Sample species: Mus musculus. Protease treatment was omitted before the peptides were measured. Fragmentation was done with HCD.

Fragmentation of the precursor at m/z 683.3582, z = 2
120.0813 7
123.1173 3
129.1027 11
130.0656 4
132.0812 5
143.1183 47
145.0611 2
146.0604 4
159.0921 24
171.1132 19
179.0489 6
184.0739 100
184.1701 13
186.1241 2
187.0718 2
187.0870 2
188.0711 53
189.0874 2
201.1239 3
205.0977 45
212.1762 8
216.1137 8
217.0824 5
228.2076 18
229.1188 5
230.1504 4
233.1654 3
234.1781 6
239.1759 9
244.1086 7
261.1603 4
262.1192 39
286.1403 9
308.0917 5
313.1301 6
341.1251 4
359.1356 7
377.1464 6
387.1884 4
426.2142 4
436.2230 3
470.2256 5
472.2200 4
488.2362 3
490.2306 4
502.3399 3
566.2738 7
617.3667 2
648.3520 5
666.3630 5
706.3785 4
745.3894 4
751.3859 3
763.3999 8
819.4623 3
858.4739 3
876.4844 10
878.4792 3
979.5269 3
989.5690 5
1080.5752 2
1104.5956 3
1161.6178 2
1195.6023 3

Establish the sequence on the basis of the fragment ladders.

The precursor, m/z 683.3582 with charge state 2+, has neutral mass 1364.702 Da.

y-ion series, C-terminus onward, starting at 19.018 (water plus a proton):
y1 205.0977: +186.0799 = W
y2 262.1192: +57.0215 = G
y3 377.1464: +115.0272 = D
y4 490.2306: +113.0842 = L/I
y 878.4792: +388.2486 = a gap that this step does not resolve
y 979.5269: +101.0477 = T
y 1080.5752: +101.0483 = T
y 1195.6023: +115.0271 = D
From the last y ion to the whole peptide (MH+): 170.11 = possibly A + V, or G + L/I

b ladder (N-terminus first), start = proton (1.007):
b2 171.1132: +170.1059 = possibly A + V, or G + L/I
b3 286.1403: +115.0271 = D
b4 387.1884: +101.0481 = T
b5 488.2362: +101.0478 = T
b7 763.3999: +275.1637 = possibly F + K
b8 876.4844: +113.0845 = L/I
b9 989.5690: +113.0846 = L/I
b10 1104.5956: +115.0266 = D
b11 1161.6178: +57.0222 = G
From the final b ion to the full peptide (MH+, water subtracted): 186.08 = W

Partial sequence: (170.1059 Da)DTT(275.1637 Da)LLDGW. Read L as L or I.

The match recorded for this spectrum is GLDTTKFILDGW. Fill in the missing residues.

- GL: calculated 170.106, observed 170.1059
- KF: calculated 275.163, observed 275.1637
The whole peptide comes to 1364.698 Da, against 1364.702 measured.

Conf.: 99%
Fragment annotation: [(143.1183, "a2"), (205.0977, "y1"), (262.1192, "y2"), (159.0921, "imm(W)"), (171.1132, "b2"), (876.4844, "b8"), (286.1403, "b3"), (763.3999, "b7"), (359.1356, "y3-H2O"), (244.1086, "y2-H2O"), (120.0813, "imm(F)"), (377.1464, "y3"), (217.0824, "DT internal"), (229.1188, "LD internal"), (470.2256, "b5-H2O"), (989.5690, "b9"), (472.2200, "y4-H2O"), (387.1884, "b4"), (261.1603, "FI internal"), (230.1504, "TK internal"), (745.3894, "b7-H2O"), (490.2306, "y4"), (1104.5956, "b10"), (1195.6023, "y10"), (233.1654, "FI-CO internal"), (878.4792, "y7"), (979.5269, "y8"), (502.3399, "KFIL internal"), (858.4739, "b8-H2O"), (488.2362, "b5"), (201.1239, "LD-CO internal"), (187.0870, "y1-H2O"), (1161.6178, "b11"), (189.0874, "DT-CO internal"), (1080.5752, "y9")]